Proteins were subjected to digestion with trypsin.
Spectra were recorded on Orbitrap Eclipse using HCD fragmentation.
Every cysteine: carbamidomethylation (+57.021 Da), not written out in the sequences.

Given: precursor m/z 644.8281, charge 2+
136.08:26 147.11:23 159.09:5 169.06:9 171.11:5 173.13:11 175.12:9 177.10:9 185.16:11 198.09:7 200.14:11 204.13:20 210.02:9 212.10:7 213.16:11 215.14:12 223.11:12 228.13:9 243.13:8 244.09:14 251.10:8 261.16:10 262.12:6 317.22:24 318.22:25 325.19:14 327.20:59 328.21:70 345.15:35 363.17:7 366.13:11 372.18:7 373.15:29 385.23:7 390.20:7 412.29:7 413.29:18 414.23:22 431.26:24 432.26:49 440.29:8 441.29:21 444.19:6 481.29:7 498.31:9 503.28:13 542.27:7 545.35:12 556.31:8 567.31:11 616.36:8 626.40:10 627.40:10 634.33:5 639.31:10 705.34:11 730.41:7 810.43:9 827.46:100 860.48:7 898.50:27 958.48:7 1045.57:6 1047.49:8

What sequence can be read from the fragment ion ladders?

From precursor m/z 644.8281 and charge 2+, the neutral mass comes to 1287.642 Da.

Take water plus a proton (19.018) as the start and read the y series from the C-terminus:
y1 147.11: +128.09 = K
y2 261.16: +114.05 = N
y3 390.20: +129.04 = E
y4 503.28: +113.08 = L/I
y5 616.36: +113.08 = L/I
y6 730.41: +114.05 = N
y7 827.46: +97.05 = P
y8 898.50: +71.04 = A
y9 1045.57: +147.07 = F
Last y ion to whole peptide (MH+): 243.08 = a gap that fits D + Q, or E + N (order open)

Sequence with mass gaps: [gap 243.08]FAPNLLENK. Mass does not tell L from I, so L stands for either.

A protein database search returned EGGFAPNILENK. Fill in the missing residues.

The gap of 243.08 is EGG, calculated 243.086.
Peptide mass: 1287.646 Da (calculated).

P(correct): 0.99
Peak assignments: 827.46 y(7) | 373.15 b(4)-18 | 898.50 y(8) | 147.11 y(1) | 414.23 y(7)^2 | 244.09 b(3) | 325.19 int(PNI) | 503.28 y(4) | 567.31 int(PNILE) | 261.16 y(2) | 169.06 b(2)-18 | 810.43 y(7)-17 | 616.36 y(5) | 372.18 y(3)-18 | 390.20 y(3) | 730.41 y(6) | 444.19 b(5)-18 | 1045.57 y(9) | 262.12 int(GGF)